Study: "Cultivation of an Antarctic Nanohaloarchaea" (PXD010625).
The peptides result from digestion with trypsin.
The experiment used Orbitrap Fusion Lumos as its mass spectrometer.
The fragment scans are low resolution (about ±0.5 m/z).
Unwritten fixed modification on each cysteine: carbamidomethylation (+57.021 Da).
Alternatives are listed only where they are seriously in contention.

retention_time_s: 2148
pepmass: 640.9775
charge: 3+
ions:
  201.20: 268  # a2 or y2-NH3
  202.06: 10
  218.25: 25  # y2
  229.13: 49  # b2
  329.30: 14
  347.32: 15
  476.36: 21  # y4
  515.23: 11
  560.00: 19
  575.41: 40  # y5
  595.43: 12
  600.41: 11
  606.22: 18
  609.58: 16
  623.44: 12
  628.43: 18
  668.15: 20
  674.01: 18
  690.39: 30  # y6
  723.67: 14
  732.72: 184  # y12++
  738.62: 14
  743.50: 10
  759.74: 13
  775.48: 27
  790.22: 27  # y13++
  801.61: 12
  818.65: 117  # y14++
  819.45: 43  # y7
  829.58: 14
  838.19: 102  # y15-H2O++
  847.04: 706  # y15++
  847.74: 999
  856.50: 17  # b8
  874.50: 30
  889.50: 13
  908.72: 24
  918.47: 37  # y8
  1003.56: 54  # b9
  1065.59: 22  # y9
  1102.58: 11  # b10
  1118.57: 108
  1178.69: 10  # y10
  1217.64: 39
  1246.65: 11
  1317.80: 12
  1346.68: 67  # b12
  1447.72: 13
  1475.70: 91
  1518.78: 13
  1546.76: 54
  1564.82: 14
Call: DIGGDERIFVEDVEEAK, 0.99
PTMs: none
Chemical formula: C82H129N21O32
Monoisotopic mass: 1919.9113 Da
Error: -0.3 ppm
Matched intensity: 52%
Bonds covered: 12 of 16
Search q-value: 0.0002
Order not shown by the fragments: D1-I2, E6-R7, A16-K17